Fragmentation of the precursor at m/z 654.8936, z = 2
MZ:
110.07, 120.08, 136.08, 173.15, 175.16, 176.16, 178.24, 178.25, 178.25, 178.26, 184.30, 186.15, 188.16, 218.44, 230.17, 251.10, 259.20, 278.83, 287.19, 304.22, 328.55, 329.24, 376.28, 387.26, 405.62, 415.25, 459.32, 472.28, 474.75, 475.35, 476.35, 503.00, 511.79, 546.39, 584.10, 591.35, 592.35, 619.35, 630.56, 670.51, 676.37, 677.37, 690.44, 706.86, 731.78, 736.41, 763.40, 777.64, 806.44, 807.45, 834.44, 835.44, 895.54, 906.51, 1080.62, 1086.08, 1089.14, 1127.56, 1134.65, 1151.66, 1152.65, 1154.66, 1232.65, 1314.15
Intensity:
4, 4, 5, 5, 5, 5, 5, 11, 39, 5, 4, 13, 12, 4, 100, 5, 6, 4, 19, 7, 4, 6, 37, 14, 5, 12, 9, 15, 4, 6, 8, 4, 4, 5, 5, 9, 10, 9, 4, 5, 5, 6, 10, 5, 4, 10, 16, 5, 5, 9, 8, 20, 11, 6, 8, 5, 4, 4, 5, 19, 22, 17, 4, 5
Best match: (+229.16)-GQGFGSAVK(+229.16)
Match confidence: confident, 99%
Modifications: a TMT 6/10/11-plex tag on the N-terminus and a TMT 6/10/11-plex tag on K9
Formula: C53[13C]8H99N13[15N]2O16
Theoretical neutral mass: 1307.7603 Da
Cleavages seen: 8 of 8
From protein: Glutamyl-tRNA(Gln) amidotransferase subunit A (gatA, B8FXM3)
Neutral mass: 1307.773 Da
Fragment annotation:
immonium F 120.08
cleaved tag 230.17
a1 259.20
b1 287.19
y1 376.28
a2 387.26
b2 415.25
b3 472.28
y2 475.35
y3 546.39
a4 591.35
b4 619.35
b5 676.37
y5 690.44
b6 763.40
a7 806.44
b7 834.44

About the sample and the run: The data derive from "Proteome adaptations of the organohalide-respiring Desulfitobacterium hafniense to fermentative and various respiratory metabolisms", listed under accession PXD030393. The material is from Desulfitobacterium hafniense DCB-2. Sample details: strain: DCB-2; material: cells; extract: OFF-Gel peptide fraction; fraction: 12. The protein sample was treated with trypsin for digestion. Acquisition: HCD on Orbitrap Fusion Lumos.